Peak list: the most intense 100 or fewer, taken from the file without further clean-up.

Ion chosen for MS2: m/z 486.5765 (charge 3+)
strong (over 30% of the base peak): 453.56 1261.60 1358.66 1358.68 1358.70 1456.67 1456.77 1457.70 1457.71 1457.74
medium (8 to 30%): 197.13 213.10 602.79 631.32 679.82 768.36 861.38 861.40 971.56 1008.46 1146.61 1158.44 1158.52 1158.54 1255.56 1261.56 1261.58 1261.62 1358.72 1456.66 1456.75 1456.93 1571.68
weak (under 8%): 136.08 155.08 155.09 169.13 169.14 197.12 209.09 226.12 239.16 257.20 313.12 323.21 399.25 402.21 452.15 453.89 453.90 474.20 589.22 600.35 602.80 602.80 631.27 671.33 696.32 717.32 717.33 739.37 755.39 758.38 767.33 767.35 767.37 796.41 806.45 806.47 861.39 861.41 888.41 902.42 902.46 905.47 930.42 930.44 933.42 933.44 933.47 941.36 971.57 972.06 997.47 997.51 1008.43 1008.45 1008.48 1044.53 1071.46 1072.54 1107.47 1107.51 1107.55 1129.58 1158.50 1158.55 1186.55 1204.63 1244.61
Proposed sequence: VPGPVFGSKDNFHG
Confidence in the match: near certain, 99%
Chemical formula: C67H96N18O19; Precursor error: -1.5 ppm; Bond coverage: 10 of 13; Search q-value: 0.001; Source protein: Vesicular integral-membrane protein VIP36 (LMAN2, Q12907); Taxon: Homo sapiens; Stretches of unproven order: G7-S8, N11-F12, H13-G14
Ion assignments:
- 169.13: a2
- 197.13: b2
- 213.10: y2
- 453.56: y13+++
- 453.89: y13+++ isotope
- 474.20: y4
- 589.22: y5
- 602.79: y11++
- 631.27: y12++
- 671.33: y13-NH3++
- 679.82: y13++
- 717.33: y6
- 861.39: y8
- 1008.45: y9
- 1107.51: y10
- 1186.55: y11-H2O
- 1261.60: y12
- 1358.66: y13
- 1457.71: precursor

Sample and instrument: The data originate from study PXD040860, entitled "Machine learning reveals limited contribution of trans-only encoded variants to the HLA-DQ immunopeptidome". Sample: Homo sapiens. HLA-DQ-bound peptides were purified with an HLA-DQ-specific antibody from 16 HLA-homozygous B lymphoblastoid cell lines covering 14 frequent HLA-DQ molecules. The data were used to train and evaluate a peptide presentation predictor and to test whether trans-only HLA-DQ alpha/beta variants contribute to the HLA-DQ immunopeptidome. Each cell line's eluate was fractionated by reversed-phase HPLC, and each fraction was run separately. Recorded for this sample: run type: fraction series; strain: IHW09063; material: HLA-homozygous B lymphoblastoid cells; medium: RPMI with 15% fetal bovine serum and sodium pyruvate; extract: HLA-DQ-bound peptides (SPVL3 antibody affinity eluate); fraction: RP-HPLC fraction 19. Enzyme field: none; sample not digested. Tandem mass spectra were obtained on TripleTOF 5600.